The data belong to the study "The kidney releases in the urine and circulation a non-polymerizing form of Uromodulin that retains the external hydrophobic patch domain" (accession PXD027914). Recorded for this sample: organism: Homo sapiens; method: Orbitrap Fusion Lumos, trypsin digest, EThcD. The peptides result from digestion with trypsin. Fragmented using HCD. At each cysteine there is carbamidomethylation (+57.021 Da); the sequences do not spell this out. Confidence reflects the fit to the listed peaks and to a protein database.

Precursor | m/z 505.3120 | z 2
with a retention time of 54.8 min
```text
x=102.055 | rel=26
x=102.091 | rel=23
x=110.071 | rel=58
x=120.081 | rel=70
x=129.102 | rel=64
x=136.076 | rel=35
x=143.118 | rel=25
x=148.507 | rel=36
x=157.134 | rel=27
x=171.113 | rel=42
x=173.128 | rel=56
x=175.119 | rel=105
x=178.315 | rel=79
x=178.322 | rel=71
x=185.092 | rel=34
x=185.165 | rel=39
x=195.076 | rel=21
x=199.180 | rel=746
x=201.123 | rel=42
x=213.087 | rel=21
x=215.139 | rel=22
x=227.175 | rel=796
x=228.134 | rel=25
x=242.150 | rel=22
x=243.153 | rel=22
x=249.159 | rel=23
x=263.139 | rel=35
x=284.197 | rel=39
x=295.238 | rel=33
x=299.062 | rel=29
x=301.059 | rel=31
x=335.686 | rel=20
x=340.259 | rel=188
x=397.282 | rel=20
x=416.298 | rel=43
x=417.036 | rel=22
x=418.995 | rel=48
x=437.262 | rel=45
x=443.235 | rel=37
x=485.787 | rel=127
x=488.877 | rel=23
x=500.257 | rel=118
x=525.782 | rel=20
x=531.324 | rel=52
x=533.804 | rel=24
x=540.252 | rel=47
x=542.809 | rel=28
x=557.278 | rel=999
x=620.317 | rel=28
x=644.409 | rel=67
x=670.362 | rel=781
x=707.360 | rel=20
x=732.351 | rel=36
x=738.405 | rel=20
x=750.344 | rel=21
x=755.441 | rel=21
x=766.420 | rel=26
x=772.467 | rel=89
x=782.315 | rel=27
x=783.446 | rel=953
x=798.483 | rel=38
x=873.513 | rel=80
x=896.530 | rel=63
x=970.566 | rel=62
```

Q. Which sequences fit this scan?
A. IIILGGGPNR
Confidence in the match: very high, 99%

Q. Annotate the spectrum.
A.
  143.118 int. LG-CO
  171.113 int. LG
  175.119 y1
  199.180 a2
  227.175 b2
  228.134 int. LGG
  284.197 int. ILG
  335.686 y7++
  340.259 b3
  397.282 int. IILG
  443.235 y4
  500.257 y5
  540.252 y6-NH3
  557.278 y6
  670.362 y7
  766.420 y8-NH3
  783.446 y8
  896.530 y9

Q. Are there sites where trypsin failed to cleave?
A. Missed sites: 0.

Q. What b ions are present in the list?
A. b2 and b3.

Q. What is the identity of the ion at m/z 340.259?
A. The peak at m/z 340.259 belongs to b3, i.e. the first 3 residues (III), charge 1+.

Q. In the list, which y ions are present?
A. y1, y4, y5, y6, y7, y8 and y9.